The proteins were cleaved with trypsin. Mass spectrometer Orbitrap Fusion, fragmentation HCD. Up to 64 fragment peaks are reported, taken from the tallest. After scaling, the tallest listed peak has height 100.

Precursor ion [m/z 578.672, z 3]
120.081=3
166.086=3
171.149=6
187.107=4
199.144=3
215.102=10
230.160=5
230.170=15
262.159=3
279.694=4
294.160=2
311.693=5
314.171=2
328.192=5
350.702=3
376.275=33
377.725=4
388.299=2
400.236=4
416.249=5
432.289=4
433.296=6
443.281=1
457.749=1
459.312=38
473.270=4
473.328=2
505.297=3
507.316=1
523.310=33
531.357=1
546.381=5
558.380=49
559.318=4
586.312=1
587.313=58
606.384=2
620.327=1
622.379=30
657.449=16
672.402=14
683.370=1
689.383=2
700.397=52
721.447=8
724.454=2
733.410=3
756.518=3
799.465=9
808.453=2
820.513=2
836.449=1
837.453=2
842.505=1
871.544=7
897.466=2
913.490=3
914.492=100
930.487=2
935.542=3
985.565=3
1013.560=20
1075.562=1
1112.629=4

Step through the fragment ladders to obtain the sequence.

The neutral mass calculated from the precursor m/z 578.672 and charge 3+ is 1732.994 Da.

y ladder from the C-terminus, baseline water + proton = 19.018:
y1 376.275: +357.257 = K(+229.16)
y2 523.310: +147.035 = M(+15.99)
y3 622.379: +99.069 = V
y4 721.447: +99.068 = V
y5 820.513: +99.066 = V
y6 935.542: +115.029 = D
Taking the last y ion from MH+ leaves 798.46 = a gap of unknown composition

b series read N-terminus first; origin at a proton (1.007):
b1 416.249: +415.242 = W with the terminal +229.16
b2 473.270: +57.021 = G
b3 587.313: +114.043 = N
b4 700.397: +113.084 = L/I
b5 799.465: +99.068 = V
b6 914.492: +115.027 = D
b7 1013.560: +99.068 = V
b8 1112.629: +99.069 = V
Subtracting water and the last b ion from MH+: 603.36 = a gap of unknown composition

Sequence matched: [TMT6plex]-WGNIVDVVVM[Oxidation]K[TMT6plex] (theoretical mass 1732.995 Da). Caveat: nothing in these steps tells L from I.

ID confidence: high, 99%
Peak annotations:
| m/z | ion |
|---|---|
| 914.49 | b6 |
| 587.31 | b3 |
| 700.40 | b4 |
| 558.38 | y3-CH4SO |
| 459.31 | y2-CH4SO |
| 376.28 | y1 |
| 523.31 | y2 |
| 622.38 | y3 |
| 1013.56 | b7 |
| 657.45 | y4-CH4SO |
| 230.17 | tag ion |
| 672.40 | a4 |
| 215.10 | int(VD) |
| 799.47 | b5 |
| 721.45 | y4 |
| 871.54 | y6-CH4SO |
| 171.15 | int(VV-CO) |
| 311.69 | y3^2+ |
| 416.25 | b1 |
| 230.16 | y2-CH4SO^2+ |
| 187.11 | int(VD-CO) |
| 279.69 | y3-CH4SO^2+ |
| 559.32 | a3 |
| 1112.63 | b8 |
| 473.27 | b2 |
| 262.16 | y2^2+ |
| 935.54 | y6 |
| 505.30 | y2-H2O |
| 985.57 | a7 |
| 199.14 | int(VV) |
| 756.52 | y5-CH4SO |
| 314.17 | int(VDV) |
| 897.47 | b6-NH3 |
| 820.51 | y5 |
| 683.37 | b4-NH3 |